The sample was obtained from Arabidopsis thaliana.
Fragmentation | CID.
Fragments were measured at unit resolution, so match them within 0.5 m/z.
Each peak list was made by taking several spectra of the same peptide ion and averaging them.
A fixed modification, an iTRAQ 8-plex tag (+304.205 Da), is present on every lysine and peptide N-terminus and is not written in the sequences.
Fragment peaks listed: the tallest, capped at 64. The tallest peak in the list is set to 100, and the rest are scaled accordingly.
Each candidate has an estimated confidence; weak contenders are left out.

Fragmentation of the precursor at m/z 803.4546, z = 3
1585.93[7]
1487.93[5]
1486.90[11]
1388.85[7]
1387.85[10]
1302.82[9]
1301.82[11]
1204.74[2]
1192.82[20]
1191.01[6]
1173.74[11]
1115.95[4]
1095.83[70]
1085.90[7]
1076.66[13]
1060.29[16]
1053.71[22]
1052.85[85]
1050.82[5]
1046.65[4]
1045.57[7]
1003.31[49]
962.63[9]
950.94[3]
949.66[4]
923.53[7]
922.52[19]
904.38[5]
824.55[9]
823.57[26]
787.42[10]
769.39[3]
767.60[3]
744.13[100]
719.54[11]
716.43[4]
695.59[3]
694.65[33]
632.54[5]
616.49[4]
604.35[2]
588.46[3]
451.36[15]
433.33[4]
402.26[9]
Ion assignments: 451.36 -> y1; 823.57 -> y5; 922.52 -> y6; 719.54 -> b4; 1076.66 -> b8; 1387.85 -> b11; 694.65 -> b11^2; 1486.90 -> b12; 744.13 -> b12^2; 1585.93 -> b13; 433.33 -> y1-H2O; 588.46 -> b3-H2O; 1173.74 -> b9-H2O; 824.55 -> y5 13C; 923.53 -> y6 13C; 1388.85 -> b11 13C; 1487.93 -> b12 13C
Plausible peptides: {"TTVITQGADPVVVAEDGK": 0.90}
Chemical formula: C91[13C]14H178N26[15N]2O35
Explained intensity: 43%